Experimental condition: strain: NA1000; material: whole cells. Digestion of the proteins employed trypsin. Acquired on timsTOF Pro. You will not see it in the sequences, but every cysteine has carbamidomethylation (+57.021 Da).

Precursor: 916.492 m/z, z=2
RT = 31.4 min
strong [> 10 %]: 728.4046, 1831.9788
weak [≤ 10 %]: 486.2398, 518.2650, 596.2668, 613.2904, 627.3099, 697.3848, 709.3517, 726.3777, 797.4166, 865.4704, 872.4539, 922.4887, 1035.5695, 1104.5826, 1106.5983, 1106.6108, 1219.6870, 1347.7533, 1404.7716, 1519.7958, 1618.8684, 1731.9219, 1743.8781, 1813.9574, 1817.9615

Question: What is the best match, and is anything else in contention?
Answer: VNVN[Deamidated]GGAIAIGHPIGASGAR (98%)

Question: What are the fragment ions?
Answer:
- y6, 518.2650
- b7-NH3, 596.2668
- b7, 613.2904
- b8-NH3, 709.3517
- b8, 726.3777
- y8, 728.4046
- b9, 797.4166
- y9, 865.4704
- y10, 922.4887
- y11, 1035.5695
- b12, 1104.5826
- y12, 1106.6108
- y13, 1219.6870
- y15, 1347.7533
- y16, 1404.7716
- y17, 1519.7958
- y18, 1618.8684
- parent, 1831.9788

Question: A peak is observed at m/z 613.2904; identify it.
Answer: The peak at m/z 613.2904 is assigned to b7, which represents the first 7 residues (VNVNGGA), charge 1+.